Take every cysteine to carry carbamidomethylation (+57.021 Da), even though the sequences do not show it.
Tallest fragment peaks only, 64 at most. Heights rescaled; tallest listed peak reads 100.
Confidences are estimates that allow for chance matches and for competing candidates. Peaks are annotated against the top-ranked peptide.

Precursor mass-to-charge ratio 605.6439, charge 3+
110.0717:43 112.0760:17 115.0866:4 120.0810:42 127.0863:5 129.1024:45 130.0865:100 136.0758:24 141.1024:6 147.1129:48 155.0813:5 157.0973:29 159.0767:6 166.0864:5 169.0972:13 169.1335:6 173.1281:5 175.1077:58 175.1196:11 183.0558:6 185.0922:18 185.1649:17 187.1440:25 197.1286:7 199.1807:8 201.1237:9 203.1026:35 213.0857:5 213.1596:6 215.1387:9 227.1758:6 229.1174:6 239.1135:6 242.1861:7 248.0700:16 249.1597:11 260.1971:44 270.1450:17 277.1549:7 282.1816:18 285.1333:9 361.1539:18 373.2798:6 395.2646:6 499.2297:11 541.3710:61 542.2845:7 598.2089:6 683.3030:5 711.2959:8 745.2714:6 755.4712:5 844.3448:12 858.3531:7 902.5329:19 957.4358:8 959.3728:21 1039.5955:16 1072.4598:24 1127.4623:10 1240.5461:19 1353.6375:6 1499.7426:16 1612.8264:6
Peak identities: 147.1129 [y(1) +K], 260.1971 [y(2) +L], 373.2798 [y(3) +I], 187.1440 [y(3)^2], 541.3710 [y(5) +PA], 755.4712 [y(7) +VD], 902.5329 [y(8) +F], 1039.5955 [y(9) +H], 1499.7426 [y(13)], 1612.8264 [y(14) +I], 203.1026 [b(2) +TT], 129.1024 [y(1)-H2O], 130.0865 [y(1)-NH3], 242.1861 [y(2)-H2O], 185.0922 [b(2)-H2O], 175.1077 [a(2)], 141.1024 [internal PA-CO], 169.0972 [internal PA], 197.1286 [internal TI-H2O], 199.1807 [internal IL-CO], 201.1237 [internal ID-CO], 213.0857 [internal DP], 215.1387 [internal TI], 227.1758 [internal IL], 229.1174 [internal ID], 239.1135 [internal TH], 282.1816 [internal PAI], 285.1333 [internal HF], 395.2646 [internal PAIL], 499.2297 [internal HFVD], 110.0717 [H immonium], 120.0810 [F immonium]
Assignment: TTIDDETHFVDPAILK [0.99]
Calculated monoisotopic mass: 1813.9098 Da
Precursor error: +0.0 ppm
Matched intensity: 67%
Bonds covered: 9 of 15
Measured neutral mass: 1813.910 Da
Order taken from the database: D4-T7, V10-D11, P12-A13

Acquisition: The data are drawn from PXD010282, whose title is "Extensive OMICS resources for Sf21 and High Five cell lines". Species in the dataset: Spodoptera frugiperda and Trichoplusia ni. The sample: strain: Sf21; material: cells; extract: tryptic peptides, high pH reversed-phase prefractionated; method: MaxQuant Andromeda peak list, HCD FTMS. Protease for the digest: trypsin. The software merged each recognised isotope cluster into one peak at charge 1.